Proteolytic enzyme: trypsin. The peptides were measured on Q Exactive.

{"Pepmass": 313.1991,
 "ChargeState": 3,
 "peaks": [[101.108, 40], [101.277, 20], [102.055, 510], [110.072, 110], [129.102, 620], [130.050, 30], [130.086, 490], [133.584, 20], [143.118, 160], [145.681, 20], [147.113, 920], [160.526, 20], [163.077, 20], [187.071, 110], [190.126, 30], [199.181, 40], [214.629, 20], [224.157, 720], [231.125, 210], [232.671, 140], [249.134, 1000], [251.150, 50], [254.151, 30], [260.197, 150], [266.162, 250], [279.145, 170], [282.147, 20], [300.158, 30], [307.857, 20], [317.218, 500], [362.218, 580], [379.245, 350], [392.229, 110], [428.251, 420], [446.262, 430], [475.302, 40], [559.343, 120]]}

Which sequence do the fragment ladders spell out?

The 3+ precursor at m/z 313.1991 corresponds to a neutral mass of 936.575 Da.

y-ion series, C-terminus onward, starting at 19.018 (water plus a proton):
y1 147.113: +128.095 = K
y2 260.197: +113.084 = L/I
y3 317.218: +57.021 = G
y4 446.262: +129.044 = E
y5 559.343: +113.081 = L/I
MH+ minus the last y ion: 378.24 = unidentified residues

The b series goes from the N-terminus, and its starting value is a proton (1.007):
b2 266.162: +265.155 = a gap consistent with H + K
b3 379.245: +113.083 = L/I

Together the steps give [265.155]LLEGLK, with each open stretch written as its mass. Leu and Ile weigh the same, so both are written L.

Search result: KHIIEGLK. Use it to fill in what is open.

Gap 265.155 -> KH (265.154)
Calculated mass 936.576 Da; observed 936.575 Da.

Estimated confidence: 99%
Marked peaks: 147.113 [y1]; 260.197 [y2]; 317.218 [y3]; 446.262 [y4]; 559.343 [y5]; 266.162 [b2]; 133.584 [b2^2+]; 379.245 [b3]; 190.126 [b3^2+]; 129.102 [y1-H2O]; 130.086 [y1-NH3]; 428.251 [y4-H2O]; 214.629 [y4-H2O^2+]; 249.134 [b2-NH3]; 362.218 [b3-NH3]; 475.302 [b4-NH3]; 101.108 [a1]; 187.071 [internal EG]; 251.150 [internal HI]; 282.147 [internal IEG-H2O]; 300.158 [internal IEG]; 102.055 [imm(E)]; 110.072 [imm(H)]